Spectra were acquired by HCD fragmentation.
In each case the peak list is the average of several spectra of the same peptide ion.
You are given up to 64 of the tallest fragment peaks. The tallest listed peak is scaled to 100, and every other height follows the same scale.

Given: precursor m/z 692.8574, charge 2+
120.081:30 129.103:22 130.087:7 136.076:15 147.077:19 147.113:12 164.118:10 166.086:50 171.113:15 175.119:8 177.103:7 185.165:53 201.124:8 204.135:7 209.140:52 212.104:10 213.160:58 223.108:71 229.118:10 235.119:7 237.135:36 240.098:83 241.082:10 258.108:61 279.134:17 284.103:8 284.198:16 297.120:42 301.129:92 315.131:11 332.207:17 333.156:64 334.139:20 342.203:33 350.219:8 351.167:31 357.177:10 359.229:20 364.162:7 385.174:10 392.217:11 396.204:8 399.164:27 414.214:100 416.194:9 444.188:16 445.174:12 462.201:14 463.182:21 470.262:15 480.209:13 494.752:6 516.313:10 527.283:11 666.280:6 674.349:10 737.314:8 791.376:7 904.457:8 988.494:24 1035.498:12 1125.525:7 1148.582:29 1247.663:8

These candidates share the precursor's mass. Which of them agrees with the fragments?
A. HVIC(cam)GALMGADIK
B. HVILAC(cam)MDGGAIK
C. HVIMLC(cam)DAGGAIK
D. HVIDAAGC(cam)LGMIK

C: HVIMLC(cam)DAGGAIK. Series b and y, matched ions: 7 for A, 7 for B, 10 for C and 7 for D.

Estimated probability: 85%
Also possible: HVLMLC(cam)DAGGAIK (10%)
Assignments for the leading candidate: 129.103 is y1-H2O+; 130.087 is y1-NH3+; 147.113 is y1+; 209.140 is a2+; 237.135 is b2+; 332.207 is b3-H2O+; 350.219 is b3+; 516.313 is y6+; 791.376 is y8+; 904.457 is y9+; 1035.498 is y10+; 1125.525 is b11+; 1148.582 is y11+; 1247.663 is y12+